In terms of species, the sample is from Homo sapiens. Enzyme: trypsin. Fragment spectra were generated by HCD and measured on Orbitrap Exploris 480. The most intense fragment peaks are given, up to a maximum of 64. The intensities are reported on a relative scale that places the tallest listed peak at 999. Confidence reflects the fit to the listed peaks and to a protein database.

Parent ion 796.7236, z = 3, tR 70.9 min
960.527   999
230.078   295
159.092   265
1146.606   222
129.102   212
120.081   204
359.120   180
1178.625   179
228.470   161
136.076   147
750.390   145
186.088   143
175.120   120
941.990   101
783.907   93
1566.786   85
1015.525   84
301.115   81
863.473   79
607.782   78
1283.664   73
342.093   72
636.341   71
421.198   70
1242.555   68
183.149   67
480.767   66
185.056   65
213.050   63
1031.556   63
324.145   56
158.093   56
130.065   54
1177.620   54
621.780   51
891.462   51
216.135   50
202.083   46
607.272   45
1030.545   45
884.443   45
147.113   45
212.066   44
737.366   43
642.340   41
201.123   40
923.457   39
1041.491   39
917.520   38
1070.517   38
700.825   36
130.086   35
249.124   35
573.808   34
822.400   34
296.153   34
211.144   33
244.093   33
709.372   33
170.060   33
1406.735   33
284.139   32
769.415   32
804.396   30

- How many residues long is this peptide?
  Residue count: 19.

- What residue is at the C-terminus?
  Arginine (R).

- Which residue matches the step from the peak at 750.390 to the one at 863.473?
  Between the peaks lies a gap of 113.083, matching leucine or isoleucine (L/I), for which the residue mass is 113.084.

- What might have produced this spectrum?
  DNEFTSKPWHWPINYQGLR (0.99)

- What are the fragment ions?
  175.120 -> y1, 636.341 -> y5, 750.390 -> y6, 863.473 -> y7, 960.527 -> y8, 480.767 -> y8^2+, 1146.606 -> y9, 573.808 -> y9^2+, 1283.664 -> y10, 642.340 -> y10^2+, 1566.786 -> y12, 783.907 -> y12^2+, 891.462 -> y14^2+, 941.990 -> y15^2+, 1015.525 -> y16^2+, 230.078 -> b2, 359.120 -> b3, 1242.555 -> b10, 621.780 -> b10^2+, 158.093 -> y1-NH3, 212.066 -> b2-H2O, 213.050 -> b2-NH3, 342.093 -> b3-NH3, 202.083 -> a2, 183.149 -> internal PI-CO, 186.088 -> internal QG, 211.144 -> internal PI, 216.135 -> internal SK, 244.093 -> internal NE, 249.124 -> internal FT, 284.139 -> internal PW, 296.153 -> internal WH-CO, 324.145 -> internal WH, 421.198 -> internal PWH, 120.081 -> immonium F, 136.076 -> immonium Y, 159.092 -> immonium W

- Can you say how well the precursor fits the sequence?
  The error is +1.8 ppm relative to the theoretical m/z of 796.7222.

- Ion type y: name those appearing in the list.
  y1, y5, y6, y7, y8, y9, y10, y12, y14, y15 and y16.

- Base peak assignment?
  Peak at m/z 960.527, assigned y8: the last 8 residues (PINYQGLR), charge 1+.